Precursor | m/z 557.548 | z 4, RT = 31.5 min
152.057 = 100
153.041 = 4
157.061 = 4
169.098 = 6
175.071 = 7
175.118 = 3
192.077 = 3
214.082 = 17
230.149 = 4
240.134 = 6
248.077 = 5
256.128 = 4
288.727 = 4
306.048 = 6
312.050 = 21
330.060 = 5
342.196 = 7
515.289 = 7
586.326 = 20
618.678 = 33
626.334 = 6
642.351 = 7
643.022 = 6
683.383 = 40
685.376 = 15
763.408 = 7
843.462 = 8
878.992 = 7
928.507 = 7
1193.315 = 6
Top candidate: SSGAAPASTKAETKEKPAAATPR (0.90)
Formula: C93H159N29O34 | Monoisotopic mass: 2226.1604 Da | Bonds covered: 10 of 22 | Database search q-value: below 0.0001 | Precursor neutral mass: 2226.163 Da | Residues whose order the peaks leave open: G3-A4, S8-K10, A11-K16, A19-P22
Fragment matches: 175.118 y1; 515.289 y5; 586.326 y6; 683.383 y7; 342.196 y7++; 685.376 y13++; 843.462 y16++; 878.992 y17++; 618.678 y18+++; 642.351 y19+++; 175.071 b2; 157.061 b2-H2O; 214.082 b3-H2O; 169.098 int(AP); 230.149 int(TK); 240.134 int(AAP); 256.128 int(PAS)

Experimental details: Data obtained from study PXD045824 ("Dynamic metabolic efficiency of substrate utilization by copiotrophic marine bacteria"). The study covers Alteromonas macleodii and Ruegeria pomeroyi DSS-3. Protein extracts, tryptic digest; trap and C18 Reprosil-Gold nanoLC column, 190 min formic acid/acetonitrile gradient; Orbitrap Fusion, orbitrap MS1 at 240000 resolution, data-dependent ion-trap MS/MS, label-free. Experimental condition: strain: DSS-3; material: cells; medium: glucose + acetate. enzyme=trypsin. Tandem mass spectra were obtained on Orbitrap Fusion.